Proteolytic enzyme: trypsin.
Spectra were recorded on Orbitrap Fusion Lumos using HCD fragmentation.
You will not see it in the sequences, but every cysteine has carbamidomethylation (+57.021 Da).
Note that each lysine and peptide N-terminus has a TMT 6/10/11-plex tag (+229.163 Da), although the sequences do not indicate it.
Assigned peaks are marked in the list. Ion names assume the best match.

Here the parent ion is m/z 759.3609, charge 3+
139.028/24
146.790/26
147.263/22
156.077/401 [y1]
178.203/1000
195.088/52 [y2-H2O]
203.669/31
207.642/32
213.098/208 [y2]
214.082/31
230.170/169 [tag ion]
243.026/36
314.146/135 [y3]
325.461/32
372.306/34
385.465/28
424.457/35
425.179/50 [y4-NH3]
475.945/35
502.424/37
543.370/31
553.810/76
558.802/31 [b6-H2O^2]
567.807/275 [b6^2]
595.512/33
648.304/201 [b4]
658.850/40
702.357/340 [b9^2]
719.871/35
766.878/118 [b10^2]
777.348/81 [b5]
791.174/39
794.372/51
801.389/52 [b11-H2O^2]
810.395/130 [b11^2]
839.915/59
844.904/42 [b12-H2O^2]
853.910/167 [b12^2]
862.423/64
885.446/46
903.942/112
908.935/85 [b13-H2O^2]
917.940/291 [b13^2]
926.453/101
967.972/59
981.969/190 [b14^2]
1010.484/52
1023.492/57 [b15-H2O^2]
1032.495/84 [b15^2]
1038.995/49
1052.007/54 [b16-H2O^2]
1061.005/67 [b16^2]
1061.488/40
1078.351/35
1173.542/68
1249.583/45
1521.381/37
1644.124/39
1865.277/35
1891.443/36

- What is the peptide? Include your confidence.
  SSEDEKPGDESSQQTGH 0.99